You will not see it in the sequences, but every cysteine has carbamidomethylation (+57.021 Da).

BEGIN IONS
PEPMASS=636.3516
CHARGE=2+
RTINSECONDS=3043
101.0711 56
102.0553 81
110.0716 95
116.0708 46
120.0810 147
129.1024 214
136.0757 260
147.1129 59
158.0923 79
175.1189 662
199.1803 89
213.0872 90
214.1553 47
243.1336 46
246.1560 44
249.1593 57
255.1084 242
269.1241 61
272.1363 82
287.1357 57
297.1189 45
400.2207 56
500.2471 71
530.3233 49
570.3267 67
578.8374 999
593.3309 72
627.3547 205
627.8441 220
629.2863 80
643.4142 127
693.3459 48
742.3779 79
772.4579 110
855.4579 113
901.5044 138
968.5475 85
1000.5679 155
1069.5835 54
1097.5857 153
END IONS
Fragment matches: 102.0553 immonium E; 158.0923 y1-NH3; 175.1189 y1; 243.1336 internal EL; 255.1084 b2-NH3; 272.1363 b2; 287.1357 y2-NH3; 400.2207 y3-NH3; 500.2471 b4; 570.3267 y9-NH3++; 578.8374 y9++; 627.8441 prec-NH3++; 629.2863 b5; 643.4142 y5; 742.3779 b6; 772.4579 y6; 855.4579 b7; 901.5044 y7; 968.5475 b8; 1000.5679 y8; 1069.5835 a9; 1097.5857 b9
What it could be:
1. DRVEELLLER	confident
Monoisotopic mass: 1270.6881 Da | Explained intensity: 69% | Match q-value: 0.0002 | From protein: Laminin subunit beta 1 (LAMB1, A0ABI7X5Y1) | Protein positions: 1354-1363 | Taxon: Felis catus | Order not shown by the fragments: none

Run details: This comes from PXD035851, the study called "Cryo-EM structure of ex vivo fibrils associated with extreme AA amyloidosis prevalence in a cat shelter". The biological source of the sample is Felis catus. Sample details: strain: domestic short hair; material: kidney; health: AA amyloidosis with renal failure; setting: animal shelter. The protein sample was treated with trypsin for digestion. The fragmentation method was HCD, and the measurements were made on Q Exactive.